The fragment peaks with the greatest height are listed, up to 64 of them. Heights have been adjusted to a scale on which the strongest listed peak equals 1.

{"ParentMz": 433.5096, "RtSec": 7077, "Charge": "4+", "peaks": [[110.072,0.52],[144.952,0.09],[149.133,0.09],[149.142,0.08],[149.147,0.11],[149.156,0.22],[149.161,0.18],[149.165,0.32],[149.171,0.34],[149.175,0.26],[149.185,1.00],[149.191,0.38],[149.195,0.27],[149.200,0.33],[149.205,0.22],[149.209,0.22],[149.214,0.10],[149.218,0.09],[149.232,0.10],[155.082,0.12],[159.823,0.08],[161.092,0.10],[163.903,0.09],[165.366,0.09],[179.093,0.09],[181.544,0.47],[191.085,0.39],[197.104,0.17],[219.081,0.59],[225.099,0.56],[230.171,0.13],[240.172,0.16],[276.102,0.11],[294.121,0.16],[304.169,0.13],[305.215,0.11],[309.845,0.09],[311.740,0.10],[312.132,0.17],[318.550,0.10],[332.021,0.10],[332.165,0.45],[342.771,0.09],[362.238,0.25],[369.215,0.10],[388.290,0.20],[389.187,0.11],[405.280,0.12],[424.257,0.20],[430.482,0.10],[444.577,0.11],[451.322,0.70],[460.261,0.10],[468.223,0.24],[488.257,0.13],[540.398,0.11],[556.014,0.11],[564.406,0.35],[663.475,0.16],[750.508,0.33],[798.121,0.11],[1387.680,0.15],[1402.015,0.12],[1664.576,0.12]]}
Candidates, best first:
  M[+15.9949]ALVGLGVSHSVLK[+304.2071] (confidence 99%)
Chemical formula: C71[13C]7H136N18[15N]2O21S
Theoretical neutral mass: 1730.0085 Da
Intensity explained: 34%
Bonds covered: 7 of 13
Taxon: Mus musculus
Precursor neutral mass: 1730.009 Da
Residues the ladder does not order: M1-A2, V4-G5, L6-H10
Fragment annotation: 451.322 is y1; 219.081 is b2; 110.072 is imm. H; 332.165 is b3; 191.085 is a2; 564.406 is y2; 750.508 is y4; 424.257 is b5-64; 312.132 is int. SHS; 663.475 is y3; 294.121 is int. SHS-18; 304.169 is a3; 488.257 is b5; 155.082 is b2-64; 305.215 is tag ion; 460.261 is a5

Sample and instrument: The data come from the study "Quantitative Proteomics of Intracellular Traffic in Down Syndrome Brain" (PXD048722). Species sampled: Mus musculus. The study asks whether chronic fluoxetine treatment in young adulthood changes the synaptic proteome of the cerebral cortex in the Ts65Dn Down syndrome mouse model compared with euploid littermates. Male trisomic and euploid mice received fluoxetine or water from 28 to 88 days of age (4 per group), and synaptic fractions were compared by multiplexed quantitative proteomics. Proteins were cut into peptides with trypsin. Mass spectrometer used: Orbitrap Fusion.